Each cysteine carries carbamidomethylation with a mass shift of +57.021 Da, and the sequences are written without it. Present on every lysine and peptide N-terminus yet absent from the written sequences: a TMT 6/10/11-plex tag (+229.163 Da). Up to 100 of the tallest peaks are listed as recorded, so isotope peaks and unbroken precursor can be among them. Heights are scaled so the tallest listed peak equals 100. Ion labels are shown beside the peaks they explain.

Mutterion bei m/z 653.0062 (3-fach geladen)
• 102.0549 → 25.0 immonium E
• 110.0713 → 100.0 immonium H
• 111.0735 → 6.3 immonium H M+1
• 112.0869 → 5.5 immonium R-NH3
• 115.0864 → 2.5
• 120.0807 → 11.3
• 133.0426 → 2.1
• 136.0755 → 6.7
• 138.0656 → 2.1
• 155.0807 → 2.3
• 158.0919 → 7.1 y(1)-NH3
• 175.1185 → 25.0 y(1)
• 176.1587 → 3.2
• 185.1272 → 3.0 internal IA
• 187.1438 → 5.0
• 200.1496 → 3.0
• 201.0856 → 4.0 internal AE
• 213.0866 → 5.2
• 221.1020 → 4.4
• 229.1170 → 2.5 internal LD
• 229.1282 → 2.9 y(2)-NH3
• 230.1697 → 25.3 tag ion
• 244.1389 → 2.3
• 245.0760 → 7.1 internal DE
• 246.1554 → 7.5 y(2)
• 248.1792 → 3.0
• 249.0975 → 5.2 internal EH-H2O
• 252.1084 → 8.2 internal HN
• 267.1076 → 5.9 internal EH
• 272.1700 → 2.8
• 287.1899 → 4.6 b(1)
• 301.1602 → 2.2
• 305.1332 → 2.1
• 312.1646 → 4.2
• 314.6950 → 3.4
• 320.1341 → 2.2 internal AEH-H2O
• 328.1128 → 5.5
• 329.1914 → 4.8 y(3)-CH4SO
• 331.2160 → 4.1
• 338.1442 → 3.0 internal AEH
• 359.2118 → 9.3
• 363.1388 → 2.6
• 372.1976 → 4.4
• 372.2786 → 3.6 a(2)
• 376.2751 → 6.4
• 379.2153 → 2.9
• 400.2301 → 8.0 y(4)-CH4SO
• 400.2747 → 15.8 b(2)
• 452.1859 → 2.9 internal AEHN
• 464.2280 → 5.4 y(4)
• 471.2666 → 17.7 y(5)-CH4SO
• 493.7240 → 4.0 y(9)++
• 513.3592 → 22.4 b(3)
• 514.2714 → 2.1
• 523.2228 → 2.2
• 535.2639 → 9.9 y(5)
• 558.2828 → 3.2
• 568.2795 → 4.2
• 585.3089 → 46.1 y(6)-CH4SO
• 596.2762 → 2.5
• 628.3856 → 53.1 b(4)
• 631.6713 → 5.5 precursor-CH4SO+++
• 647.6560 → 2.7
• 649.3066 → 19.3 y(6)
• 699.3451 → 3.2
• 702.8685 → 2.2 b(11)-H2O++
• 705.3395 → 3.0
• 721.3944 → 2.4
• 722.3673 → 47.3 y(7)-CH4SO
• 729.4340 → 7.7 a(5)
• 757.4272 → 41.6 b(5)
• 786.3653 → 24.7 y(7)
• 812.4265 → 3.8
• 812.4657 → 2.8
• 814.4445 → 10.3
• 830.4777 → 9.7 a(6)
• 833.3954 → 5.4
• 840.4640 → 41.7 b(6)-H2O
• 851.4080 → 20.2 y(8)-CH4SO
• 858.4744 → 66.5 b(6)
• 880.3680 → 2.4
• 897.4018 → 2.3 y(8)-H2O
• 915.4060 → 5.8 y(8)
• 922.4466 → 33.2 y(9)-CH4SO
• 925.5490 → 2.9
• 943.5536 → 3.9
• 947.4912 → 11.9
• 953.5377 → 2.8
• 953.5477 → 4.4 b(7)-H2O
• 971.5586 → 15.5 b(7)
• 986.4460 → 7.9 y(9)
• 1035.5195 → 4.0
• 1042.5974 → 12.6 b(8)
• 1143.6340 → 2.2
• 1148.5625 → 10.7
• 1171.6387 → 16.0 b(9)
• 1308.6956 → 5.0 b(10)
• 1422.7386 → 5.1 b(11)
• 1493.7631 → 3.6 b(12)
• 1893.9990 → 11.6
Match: GLLDETIAEHNAAM(ox)AR 0.99
Calculated mass: 1955.9938 Da; Explained intensity: 81%; From protein: Tudor domain-containing protein (NEMVEDRAFT_v1g214512, A7SMF2); Residues: 213-228; Taxon: Nematostella vectensis; Observed mass: 1955.997 Da

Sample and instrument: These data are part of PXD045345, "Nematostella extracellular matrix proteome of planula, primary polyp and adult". Origin (species): Nematostella vectensis. The sample: material: decellularized mesoglea (extracellular matrix). The peptides come from proteins digested with trypsin. What were the spectra measured on? Q Exactive.